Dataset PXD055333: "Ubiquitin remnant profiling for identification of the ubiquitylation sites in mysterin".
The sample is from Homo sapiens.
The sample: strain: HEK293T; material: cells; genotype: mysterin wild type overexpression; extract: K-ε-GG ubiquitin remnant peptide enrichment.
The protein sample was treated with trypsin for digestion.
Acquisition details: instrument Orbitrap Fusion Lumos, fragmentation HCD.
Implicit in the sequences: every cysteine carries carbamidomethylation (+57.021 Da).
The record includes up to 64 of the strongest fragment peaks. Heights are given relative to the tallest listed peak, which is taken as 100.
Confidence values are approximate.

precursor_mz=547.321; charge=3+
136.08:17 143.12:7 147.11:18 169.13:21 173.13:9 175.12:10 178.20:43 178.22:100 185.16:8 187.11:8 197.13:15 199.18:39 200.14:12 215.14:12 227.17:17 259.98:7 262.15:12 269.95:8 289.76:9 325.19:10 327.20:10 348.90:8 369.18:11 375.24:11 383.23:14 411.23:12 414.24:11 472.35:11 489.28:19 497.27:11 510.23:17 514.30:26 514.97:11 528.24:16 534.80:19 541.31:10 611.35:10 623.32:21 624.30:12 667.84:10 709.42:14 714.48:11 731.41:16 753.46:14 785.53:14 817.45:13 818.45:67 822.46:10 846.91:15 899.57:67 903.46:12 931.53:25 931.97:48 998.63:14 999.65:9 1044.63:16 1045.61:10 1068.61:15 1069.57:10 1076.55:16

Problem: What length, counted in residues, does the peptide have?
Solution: Residue count: 14.

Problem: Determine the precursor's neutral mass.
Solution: Neutral mass: 1638.941 Da; formula: (m/z − 1.00728) × 3.

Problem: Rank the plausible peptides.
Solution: VPVSVNLLSK(gg)NLSR
Conf.: confident

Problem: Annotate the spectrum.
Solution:
  169.13 a2+
  175.12 y1+
  197.13 b2+
  262.15 y2+
  327.20 int. VNL
  375.24 y3+
  383.23 b4+
  414.24 int. SVNL
  489.28 y4+
  497.27 int. PVSVN
  514.30 y8-NH3++
  541.31 precursor-H2O+++
  709.42 b7+
  731.41 y5+
  818.45 y6+
  931.53 y7+
  1044.63 y8+

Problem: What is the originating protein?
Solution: Ribosomal L1 domain-containing protein 1 (RSL1D1, O76021), residues 179 to 192.

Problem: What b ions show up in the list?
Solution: b2, b4 and b7.